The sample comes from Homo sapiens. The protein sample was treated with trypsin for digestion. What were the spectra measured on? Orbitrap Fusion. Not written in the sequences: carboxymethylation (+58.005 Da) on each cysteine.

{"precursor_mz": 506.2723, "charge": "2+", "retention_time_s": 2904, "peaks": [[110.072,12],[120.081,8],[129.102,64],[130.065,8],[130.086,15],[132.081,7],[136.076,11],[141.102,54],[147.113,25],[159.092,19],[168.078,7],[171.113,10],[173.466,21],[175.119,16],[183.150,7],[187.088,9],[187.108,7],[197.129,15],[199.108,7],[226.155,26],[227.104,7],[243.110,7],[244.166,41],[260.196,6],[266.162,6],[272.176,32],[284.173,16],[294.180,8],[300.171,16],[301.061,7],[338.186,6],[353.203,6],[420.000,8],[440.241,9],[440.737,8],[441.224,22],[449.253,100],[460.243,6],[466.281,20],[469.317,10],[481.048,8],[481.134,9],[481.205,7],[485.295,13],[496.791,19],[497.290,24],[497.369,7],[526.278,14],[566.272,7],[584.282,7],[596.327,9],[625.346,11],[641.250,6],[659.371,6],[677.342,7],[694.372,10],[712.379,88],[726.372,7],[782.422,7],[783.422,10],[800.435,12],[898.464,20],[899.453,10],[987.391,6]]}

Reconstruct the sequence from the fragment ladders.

The precursor m/z of 506.2723 at charge 2+ translates to a neutral mass of 1010.530 Da.

The y ions, taken from the C-terminus, build up from water plus a proton (19.018):
y1 147.113: +128.095 = K
y2 284.173: +137.060 = H
y4 526.278: +242.105 = possibly N + Q
y5 625.346: +99.068 = V
y6 712.379: +87.033 = S
y7 898.464: +186.085 = W
The gap from the last y ion to the whole peptide (MH+) is 113.07, which corresponds to L/I

The steps fix LWSV[gap 242.105]HK, where a mass stands for residues that they leave open. Each L may be isoleucine.

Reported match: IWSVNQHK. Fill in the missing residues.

242.105 Da is NQ, whose residues add up to 242.102.
The whole peptide comes to 1010.530 Da, against 1010.530 measured.

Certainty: firm, 99%
Explained peaks: 147.11 [y1], 284.17 [y2], 526.28 [y4], 625.35 [y5], 712.38 [y6], 898.46 [y7], 300.17 [b2], 129.10 [y1-H2O], 130.09 [y1-NH3], 266.16 [y2-H2O], 694.37 [y6-H2O], 440.74 [y7-H2O^2], 441.22 [y7-NH3^2], 272.18 [a2], 110.07 [Imm-H], 159.09 [Imm-W]